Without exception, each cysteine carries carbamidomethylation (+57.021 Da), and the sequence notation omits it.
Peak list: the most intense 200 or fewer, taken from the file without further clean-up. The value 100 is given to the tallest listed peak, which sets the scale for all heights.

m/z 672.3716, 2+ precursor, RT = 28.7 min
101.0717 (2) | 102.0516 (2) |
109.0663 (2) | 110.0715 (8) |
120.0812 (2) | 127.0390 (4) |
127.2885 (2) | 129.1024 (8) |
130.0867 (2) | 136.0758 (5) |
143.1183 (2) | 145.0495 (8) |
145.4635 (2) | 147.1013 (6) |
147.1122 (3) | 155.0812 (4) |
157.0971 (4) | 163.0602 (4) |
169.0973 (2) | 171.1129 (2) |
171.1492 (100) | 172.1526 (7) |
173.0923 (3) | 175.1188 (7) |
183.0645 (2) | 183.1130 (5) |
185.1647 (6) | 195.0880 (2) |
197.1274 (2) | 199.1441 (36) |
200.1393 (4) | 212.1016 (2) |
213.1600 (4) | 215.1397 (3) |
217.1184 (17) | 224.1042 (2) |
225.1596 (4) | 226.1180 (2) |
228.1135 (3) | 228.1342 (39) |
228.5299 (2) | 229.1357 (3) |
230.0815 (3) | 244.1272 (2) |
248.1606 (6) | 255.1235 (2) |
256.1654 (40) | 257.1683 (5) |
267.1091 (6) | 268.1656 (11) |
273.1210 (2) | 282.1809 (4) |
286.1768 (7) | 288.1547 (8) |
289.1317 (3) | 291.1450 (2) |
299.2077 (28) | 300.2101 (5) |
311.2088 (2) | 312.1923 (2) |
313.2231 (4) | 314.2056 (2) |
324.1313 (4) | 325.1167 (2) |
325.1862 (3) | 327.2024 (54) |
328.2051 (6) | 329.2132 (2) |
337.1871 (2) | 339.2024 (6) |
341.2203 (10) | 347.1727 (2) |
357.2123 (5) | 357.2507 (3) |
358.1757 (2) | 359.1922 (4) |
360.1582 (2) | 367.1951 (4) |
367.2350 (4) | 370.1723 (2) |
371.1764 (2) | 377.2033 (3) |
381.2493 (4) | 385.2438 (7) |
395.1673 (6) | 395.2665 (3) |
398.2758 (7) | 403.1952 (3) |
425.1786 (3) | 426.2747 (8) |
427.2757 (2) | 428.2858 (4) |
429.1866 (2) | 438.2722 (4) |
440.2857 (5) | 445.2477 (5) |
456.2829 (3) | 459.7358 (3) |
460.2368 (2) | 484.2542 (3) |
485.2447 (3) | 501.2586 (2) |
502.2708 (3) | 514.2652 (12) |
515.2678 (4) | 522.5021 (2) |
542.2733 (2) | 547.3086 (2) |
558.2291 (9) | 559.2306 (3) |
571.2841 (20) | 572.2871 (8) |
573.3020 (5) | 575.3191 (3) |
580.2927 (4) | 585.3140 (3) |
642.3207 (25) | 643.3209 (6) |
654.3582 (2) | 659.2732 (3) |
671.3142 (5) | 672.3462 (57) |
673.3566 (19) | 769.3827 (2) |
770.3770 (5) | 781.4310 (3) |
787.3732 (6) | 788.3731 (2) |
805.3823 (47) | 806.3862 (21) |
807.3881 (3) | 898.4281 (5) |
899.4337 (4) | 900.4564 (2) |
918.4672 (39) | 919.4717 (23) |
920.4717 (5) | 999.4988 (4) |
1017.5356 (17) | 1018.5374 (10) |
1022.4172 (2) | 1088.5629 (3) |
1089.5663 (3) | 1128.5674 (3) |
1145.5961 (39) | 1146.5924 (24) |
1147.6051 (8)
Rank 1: VVGAVIYAGHETK
Confidence: near certain, 99%
Formula: C61H98N16O18 | Monoisotopic mass: 1342.7245 Da | Share of listed intensity explained: 67% | Bond coverage: 11 of 12 | Organism: Chlamydomonas reinhardtii
Fragment matches:
mz,ion
110.0715,immonium H
129.1024,y1-H2O
130.0867,y1-NH3
136.0758,immonium Y
143.1183,int(AV-CO)
147.1122,y1
157.0971,int(VG)
171.1129,int(AV)
171.1492,a2
172.1526,a2 13C
185.1647,int(VI-CO)
195.0880,int(GH)
199.1441,b2
213.1600,int(VI)
228.1342,int(VGA)
229.1357,int(VGA) 13C
248.1606,y2
256.1654,b3
257.1683,b3 13C
267.1091,int(HE)
299.2077,a4
300.2101,a4 13C
324.1313,int(GHE)
327.2024,b4
328.2051,b4 13C
341.2203,int(GAVI)
359.1922,y3-H2O
377.2033,y3
395.1673,int(AGHE)
398.2758,a5
403.1952,y7++
425.1786,int(GHET)
426.2747,b5
427.2757,b5 13C
429.1866,int(YAGH)
459.7358,y8++
460.2368,y8++ 13C
514.2652,y4
515.2678,y4 13C
571.2841,y5
572.2871,y5 13C
573.3020,y11++
642.3207,y6
643.3209,y6 13C
787.3732,y7-H2O
788.3731,y7-H2O 13C
805.3823,y7
806.3862,y7 13C
807.3881,y7 13C2
900.4564,y8-H2O
918.4672,y8
919.4717,y8 13C
920.4717,y8 13C2
1017.5356,y9
1018.5374,y9 13C
1128.5674,y11-NH3
1145.5961,y11
1146.5924,y11 13C
1147.6051,y11 13C2

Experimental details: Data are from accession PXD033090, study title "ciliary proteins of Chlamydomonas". The sample was taken from Chlamydomonas reinhardtii. Experimental condition: strain: 21gr (CC-1690, mt+); genotype: wild type; material: cilia. Peptides were produced with trypsin as the protease. The spectra come from Q Exactive HF, and fragmentation was by HCD.